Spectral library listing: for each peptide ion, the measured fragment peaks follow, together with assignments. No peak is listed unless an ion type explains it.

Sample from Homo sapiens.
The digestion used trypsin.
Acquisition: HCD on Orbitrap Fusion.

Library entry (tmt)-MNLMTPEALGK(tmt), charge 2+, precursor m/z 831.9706
227.10  28 int(PE); 228.13  56 int(NL); 230.17  999 whole tag;
333.22  119 a1; 361.21  209 b1; 376.27  396 y1;
433.30  304 y2; 447.26  61 a2; 475.25  381 b2;
546.38  147 y3; 560.34  217 a3; 588.34  408 b3;
617.42  136 y4; 719.38  374 b4; 792.43  55 a5;
802.41  45 b5-H2O; 820.43  313 b5; 823.46  47 p-NH3++;
843.51  584 y6; 944.56  156 y7; 1046.52  89 b7;
1075.60  97 y8; 1089.56  42 a8; 1117.56  98 b8;
1188.70  46 y9; 1230.65  74 b9; 1302.73  51 y10
Estimated confidence: 99%

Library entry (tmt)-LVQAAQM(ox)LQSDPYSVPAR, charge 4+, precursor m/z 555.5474
136.08  541 Y immonium; 169.10  122 int(PA); 172.11  114 y3++;
175.12  439 y1; 200.10  77 int(QA); 229.13  63 y2-NH3;
230.17  262 whole tag; 242.15  83 int(LQ); 246.16  56 y2;
261.12  144 int(M(ox)L); 276.10  69 int(QM(ox)); 315.26  72 a1;
326.18  378 y3-NH3; 330.15  125 int(PYS-H2O); 343.21  749 y3;
343.26  288 b1; 348.15  66 int(PYS); 389.18  64 int(QM(ox)L);
395.21  120 y7++; 414.33  62 a2; 529.31  999 y5;
570.38  805 b3; 641.42  609 b4; 692.37  310 y6;
712.45  406 b5; 771.41  70 y7-H2O; 789.42  484 y7;
840.52  287 b6; 923.55  63 b7-CH4SO; 987.54  117 b7;
991.48  73 y9
Estimated confidence: 99%

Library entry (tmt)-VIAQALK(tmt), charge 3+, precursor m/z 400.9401
157.13  58 int(IA-CO); 185.13  16 int(IA); 200.10  22 int(AQ);
230.17  339 whole tag; 245.18  22 y2++; 301.24  113 a1;
329.24  461 b1; 359.25  18 y1-NH3; 376.27  999 y1;
414.33  66 a2; 442.32  682 b2; 485.36  38 a3;
489.36  427 y2; 513.36  578 b3; 560.39  249 y3;
613.42  65 a4; 641.42  304 b4; 671.43  68 y4-NH3;
684.46  21 a5; 695.42  19 b5-NH3; 712.45  84 b5
Estimated confidence: 99%

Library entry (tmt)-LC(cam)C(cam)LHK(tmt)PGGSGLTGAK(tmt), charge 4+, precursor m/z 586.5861
133.04  48 C(cam) immonium; 230.17  999 whole tag; 343.25  44 b1;
356.16  55 int(PGGSG); 376.27  281 y1; 424.24  89 b6+++;
447.31  180 y2; 503.29  73 b2; 504.33  439 y3;
523.62  51 b10+++; 542.63  81 b11+++; 605.38  271 y4;
635.33  78 a3; 635.86  363 b6++; 663.32  169 b3;
715.94  47 y11++; 748.40  113 a4; 776.40  216 b4;
813.43  72 b11++; 885.46  40 a5; 913.45  70 b5;
1073.61  76 y10
Estimated confidence: 99%

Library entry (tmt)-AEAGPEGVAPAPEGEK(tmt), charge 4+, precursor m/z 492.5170
141.10  229 int(AP-CO); 157.10  58 int(GV); 159.08  41 int(EG-CO);
169.10  300 int(AP); 187.07  40 int(EG); 199.11  310 int(PE-CO);
227.10  391 int(PE); 230.17  252 whole tag; 240.13  95 int(APA);
244.16  48 y2-H2O++; 266.11  27 int(GPE-H2O); 273.21  38 a1;
284.12  175 int(GPE); 301.21  65 b1; 337.19  36 y4-H2O++;
376.27  436 y1; 385.71  103 y5-H2O++; 394.72  411 y5++;
402.25  64 a2; 413.17  27 int(PEGE); 430.25  261 b2;
454.23  57 int(PEGVA); 473.29  58 a3; 487.31  33 y2-H2O;
501.29  238 b3; 505.32  94 y2; 530.31  50 a4;
540.30  108 b4-H2O; 544.32  29 y3-H2O; 558.31  999 b4;
562.34  786 y3; 673.37  159 y4-H2O; 691.38  375 y4;
784.40  114 b6; 788.43  249 y5; 823.41  39 b7-H2O;
841.42  552 b7; 859.48  44 y6; 940.50  110 b8;
956.53  41 y7; 993.51  48 b9-H2O; 1011.53  141 b9
Estimated confidence: 99%

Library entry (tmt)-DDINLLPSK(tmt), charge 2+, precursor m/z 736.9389
228.13  34 int(IN); 230.17  490 whole tag; 343.16  28 int(DIN);
345.20  170 b1; 376.27  230 y1; 460.22  584 b2;
463.31  73 y2; 542.35  32 y3-H2O; 545.31  26 a3;
560.36  999 y3; 573.31  127 b3; 659.35  71 a4;
673.44  198 y4; 687.35  556 b4; 727.94  29 p-H2O++;
728.42  63 p-NH3++; 772.44  216 a5; 786.53  63 y5;
800.43  577 b5; 885.52  77 a6; 896.49  20 b6-NH3;
900.57  73 y6; 913.52  381 b6; 1013.65  45 y7
Estimated confidence: 99%